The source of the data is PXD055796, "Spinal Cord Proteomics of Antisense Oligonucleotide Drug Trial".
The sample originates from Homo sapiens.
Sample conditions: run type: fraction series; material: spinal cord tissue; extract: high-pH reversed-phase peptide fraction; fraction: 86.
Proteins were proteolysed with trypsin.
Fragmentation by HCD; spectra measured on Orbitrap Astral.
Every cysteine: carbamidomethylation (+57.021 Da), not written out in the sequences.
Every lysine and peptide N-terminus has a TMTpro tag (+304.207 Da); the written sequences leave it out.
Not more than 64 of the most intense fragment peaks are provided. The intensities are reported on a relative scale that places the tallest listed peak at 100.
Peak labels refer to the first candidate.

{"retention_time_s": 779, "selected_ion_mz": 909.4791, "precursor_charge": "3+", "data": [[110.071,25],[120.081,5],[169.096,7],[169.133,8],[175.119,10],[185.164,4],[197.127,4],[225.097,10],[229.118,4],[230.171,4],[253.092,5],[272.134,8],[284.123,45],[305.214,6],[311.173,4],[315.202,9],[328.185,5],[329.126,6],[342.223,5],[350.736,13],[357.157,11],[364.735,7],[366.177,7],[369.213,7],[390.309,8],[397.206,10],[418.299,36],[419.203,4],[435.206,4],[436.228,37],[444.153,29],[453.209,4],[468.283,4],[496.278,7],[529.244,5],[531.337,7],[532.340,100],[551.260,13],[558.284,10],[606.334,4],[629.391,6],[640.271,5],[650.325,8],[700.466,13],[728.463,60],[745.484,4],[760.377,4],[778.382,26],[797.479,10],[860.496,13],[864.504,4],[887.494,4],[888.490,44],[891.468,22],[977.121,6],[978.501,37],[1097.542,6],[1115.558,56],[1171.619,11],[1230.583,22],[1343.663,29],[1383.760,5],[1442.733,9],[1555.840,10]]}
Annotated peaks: 175.119 [y(1)]; 436.228 [y(3)]; 551.260 [y(4)]; 650.325 [y(5)]; 778.382 [y(6)]; 891.468 [y(7)]; 978.501 [y(8)]; 1115.558 [y(9)]; 558.284 [y(9)^2]; 1230.583 [y(10)]; 1343.663 [y(11)]; 1442.733 [y(12)]; 1555.840 [y(13)]; 418.299 [b(1)]; 532.340 [b(2)]; 629.391 [b(3)]; 728.463 [b(4)]; 888.490 [b(5)]; 1171.619 [b(8)]; 1383.760 [b(10)]; 272.134 [y(2)-NH3]; 419.203 [y(3)-NH3]; 760.377 [y(6)-H2O]; 1097.542 [y(9)-H2O]; 390.309 [a(1)]; 700.466 [a(4)]; 860.496 [a(5)]; 169.096 [int PA]; 169.133 [int PV-CO]; 197.127 [int PV]; 225.097 [int HS]; 229.118 [int DL]; 253.092 [int DH]; 284.123 [int PAD]; 311.173 [int NPV]; 328.185 [int DLV]; 329.126 [int CPA]; 357.157 [int PVC]; 366.177 [int IDH]; 397.206 [int PADL]; 444.153 [int CPAD]; 453.209 [int IDHS]; 496.278 [int PADLV]; 640.271 [int PVCPAD]; 110.071 [imm(H)]; 120.081 [imm(F)]; 305.214 [tag ion]
Likeliest peptide: INPVCPADLVIDHSIQVDFNR
Assignment confidence: confident
Competing matches: none close
Monoisotopic mass: 2725.4182 Da | Error: -1.0 ppm | Intensity explained: 89% | Backbone bonds with an ion: 17 of 20 | Source protein: Cytoplasmic aconitate hydratase (ACO1, P21399) | Species: Homo sapiens | Residues whose order the peaks leave open: P6-D8, F19-N20